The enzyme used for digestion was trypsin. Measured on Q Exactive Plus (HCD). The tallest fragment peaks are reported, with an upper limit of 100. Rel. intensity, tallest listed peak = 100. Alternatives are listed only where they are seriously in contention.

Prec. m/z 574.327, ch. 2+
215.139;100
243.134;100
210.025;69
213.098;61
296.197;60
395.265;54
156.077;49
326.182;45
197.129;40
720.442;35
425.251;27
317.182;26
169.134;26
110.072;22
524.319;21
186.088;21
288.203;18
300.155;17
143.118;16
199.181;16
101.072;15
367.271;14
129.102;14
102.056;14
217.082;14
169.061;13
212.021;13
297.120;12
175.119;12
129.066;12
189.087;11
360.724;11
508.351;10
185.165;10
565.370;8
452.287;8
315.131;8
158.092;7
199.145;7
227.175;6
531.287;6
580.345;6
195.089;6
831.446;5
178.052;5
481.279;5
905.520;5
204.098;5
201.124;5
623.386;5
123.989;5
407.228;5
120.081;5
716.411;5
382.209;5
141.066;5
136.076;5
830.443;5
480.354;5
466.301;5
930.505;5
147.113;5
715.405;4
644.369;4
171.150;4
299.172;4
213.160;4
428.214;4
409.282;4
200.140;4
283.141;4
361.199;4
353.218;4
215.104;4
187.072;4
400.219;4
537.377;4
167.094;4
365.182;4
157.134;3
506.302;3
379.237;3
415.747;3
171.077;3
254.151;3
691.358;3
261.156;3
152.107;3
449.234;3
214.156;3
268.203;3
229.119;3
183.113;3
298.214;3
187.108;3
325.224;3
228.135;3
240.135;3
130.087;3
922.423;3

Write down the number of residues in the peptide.
11 residues.

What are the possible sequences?
LEGQPVVVIGH
Est. probability: 99%

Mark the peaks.
156.077 (y1); 213.098 (y2); 326.182 (y3); 425.251 (y4); 524.319 (y5); 623.386 (y6); 720.442 (y7); 360.724 (y7(2+)); 905.520 (y9); 243.134 (b2); 300.155 (b3); 428.214 (b4); 195.089 (y2-H2O); 215.139 (a2); 400.219 (a4); 283.141 (int. GQP); 296.197 (int. PVV); 297.120 (int. EGQ-H2O); 298.214 (int. VVV); 315.131 (int. EGQ); 382.209 (int. GQPV); 395.265 (int. PVVV); 508.351 (int. PVVVI); 565.370 (int. PVVVIG); 101.072 (imm(Q)); 102.056 (imm(E)); 110.072 (imm(H))